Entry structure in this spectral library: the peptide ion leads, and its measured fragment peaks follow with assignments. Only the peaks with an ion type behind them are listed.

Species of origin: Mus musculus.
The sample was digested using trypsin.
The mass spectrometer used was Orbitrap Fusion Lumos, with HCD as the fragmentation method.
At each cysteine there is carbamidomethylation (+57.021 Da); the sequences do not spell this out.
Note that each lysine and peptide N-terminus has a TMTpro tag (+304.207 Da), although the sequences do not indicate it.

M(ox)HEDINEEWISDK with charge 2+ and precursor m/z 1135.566
305.215;221 <tag ion>
451.320;1000 <y1>
566.350;276 <y2>
653.380;530 <y3>
766.462;349 <y4>
833.379;552 <b4>
1060.505;212 <b6>
1189.548;345 <b7>
1318.586;335 <b8>
Probability: 99%

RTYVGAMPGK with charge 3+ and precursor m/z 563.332
104.053;134 <Imm-M>
136.076;44 <Imm-Y>
303.201;590 <y3^2>
305.215;138 <tag ion>
363.219;39 <b3^2>
368.722;43 <y4^2>
432.747;65 <y6^2>
441.262;85 <b5^2>
451.320;342 <y1>
476.781;465 <b6^2>
508.342;492 <y2>
542.301;514 <b7^2>
545.337;53 <b2-NH3>
557.325;43 <precursor-H2O^3>
590.828;84 <b8^2>
605.394;1000 <y3>
708.397;75 <b3-NH3>
736.438;48 <y4>
807.472;73 <y5>
824.500;44 <b4>
864.492;170 <y6>
881.516;51 <b5>
924.559;239 <a6>
935.529;186 <b6-NH3>
952.553;362 <b6>
1055.600;703 <a7>
1066.565;42 <b7-NH3>
1083.594;515 <b7>
Probability: 99%

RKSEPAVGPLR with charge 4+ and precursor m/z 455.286
102.055;65 <Imm-E>
158.093;106 <y1-NH3>
175.119;621 <y1>
221.641;66 <y4^2>
231.161;68 <b1^2>
268.166;83 <PAV internal>
305.215;175 <tag ion>
355.222;72 <y7^2>
368.229;112 <y3-NH3>
370.570;327 <b4^3>
385.257;109 <y3>
425.251;188 <y4-NH3>
426.599;214 <b6^3>
438.800;81 <b2-NH3^2>
442.277;691 <y4>
459.623;87 <b7^3>
478.630;554 <b8^3>
482.316;151 <b3-NH3^2>
510.982;62 <b9^3>
541.347;288 <y5>
546.837;318 <b4-NH3^2>
612.383;114 <y6>
630.883;138 <b6-NH3^2>
639.390;189 <b6^2>
709.437;1000 <y7>
717.441;267 <b8^2>
838.480;63 <y8>
925.513;93 <y9>
Probability: 99%